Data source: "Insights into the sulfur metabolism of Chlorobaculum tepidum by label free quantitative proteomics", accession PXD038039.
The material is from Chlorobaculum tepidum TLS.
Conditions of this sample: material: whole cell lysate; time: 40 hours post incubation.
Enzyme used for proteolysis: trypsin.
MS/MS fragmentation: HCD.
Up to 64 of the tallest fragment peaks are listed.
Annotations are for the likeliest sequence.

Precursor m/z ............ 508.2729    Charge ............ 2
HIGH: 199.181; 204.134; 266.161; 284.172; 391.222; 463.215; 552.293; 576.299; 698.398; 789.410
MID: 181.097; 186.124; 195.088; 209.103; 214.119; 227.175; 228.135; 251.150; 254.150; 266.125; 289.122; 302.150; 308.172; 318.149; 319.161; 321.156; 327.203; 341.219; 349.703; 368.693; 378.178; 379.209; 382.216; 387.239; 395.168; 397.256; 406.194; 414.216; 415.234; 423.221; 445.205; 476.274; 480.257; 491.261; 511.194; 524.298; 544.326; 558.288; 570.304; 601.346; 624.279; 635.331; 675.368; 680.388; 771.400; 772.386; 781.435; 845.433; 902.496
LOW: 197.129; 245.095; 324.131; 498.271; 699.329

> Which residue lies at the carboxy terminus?
It is lysine (K).

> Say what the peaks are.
[(284.172, "y2+"), (397.256, "y3+"), (544.326, "y4+"), (601.346, "y5+"), (698.398, "y6+"), (349.703, "y6++"), (845.433, "y7+"), (423.221, "y7++"), (318.149, "b3+"), (266.161, "y2-H2O+"), (781.435, "y7-CH4SO+"), (391.222, "y7-CH4SO++"), (254.150, "b3-CH4SO+"), (476.274, "precursor-CH4SO++"), (302.150, "int. PGF"), (415.234, "int. PGFI"), (552.293, "int. PGFIH")]

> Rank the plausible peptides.
GIM(ox)PGFIHK (very strong, 99%)

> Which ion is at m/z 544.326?
The signal at m/z 544.326 is annotated y4+: the last 4 residues (FIHK), charge 1+.

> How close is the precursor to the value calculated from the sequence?
The calculated value is m/z 508.2733, and the resulting error is -0.8 ppm.

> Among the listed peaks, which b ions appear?
b3.

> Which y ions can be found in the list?
y2, y3, y4, y5, y6 and y7.